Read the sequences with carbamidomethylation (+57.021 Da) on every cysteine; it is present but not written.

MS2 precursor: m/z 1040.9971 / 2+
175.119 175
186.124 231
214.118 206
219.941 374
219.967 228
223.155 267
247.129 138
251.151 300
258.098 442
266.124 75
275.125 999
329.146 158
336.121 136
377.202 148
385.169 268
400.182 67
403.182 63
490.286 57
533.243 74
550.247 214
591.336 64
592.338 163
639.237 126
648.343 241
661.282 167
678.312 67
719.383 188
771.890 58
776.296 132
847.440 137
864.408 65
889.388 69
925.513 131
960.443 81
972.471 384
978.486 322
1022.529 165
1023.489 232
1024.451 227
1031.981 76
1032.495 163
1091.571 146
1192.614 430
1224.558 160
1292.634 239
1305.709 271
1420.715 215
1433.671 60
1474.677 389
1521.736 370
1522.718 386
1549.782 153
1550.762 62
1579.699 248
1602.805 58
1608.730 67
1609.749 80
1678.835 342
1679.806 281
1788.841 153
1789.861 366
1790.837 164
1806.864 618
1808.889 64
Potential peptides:
  HHQEEDITIMQAPQFTR (confident)
PTMs: none | Elemental formula: C89H137N27O29S | Bond coverage: 13 of 16 | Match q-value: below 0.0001 | Observed mass: 2079.980 Da | Residues the ladder does not order: P13-T16
Annotated peaks: 175.12 [y1+] | 247.13 [a2+] | 266.12 [internal HQ] | 275.13 [b2+] | 385.17 [b3-H2O+] | 403.18 [b3+] | 648.34 [y5+] | 719.38 [y6+] | 776.30 [b6+] | 847.44 [y7+] | 889.39 [b7+] | 972.47 [y16++] | 978.49 [y8+] | 1031.98 [prec-H2O++] | 1032.50 [prec-NH3++] | 1091.57 [y9+] | 1192.61 [y10+] | 1305.71 [y11+] | 1420.72 [y12+] | 1433.67 [b12+] | 1549.78 [y13+] | 1678.84 [y14+] | 1788.84 [y15-H2O+] | 1789.86 [y15-NH3+] | 1806.86 [y15+]

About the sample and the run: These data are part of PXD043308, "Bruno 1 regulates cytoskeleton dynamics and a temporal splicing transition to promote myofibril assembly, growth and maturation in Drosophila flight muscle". The sample derives from Drosophila melanogaster. The sample: material: flight muscle. Proteolysis was carried out with trypsin. Recorded with HCD fragmentation (instrument: Q Exactive HF).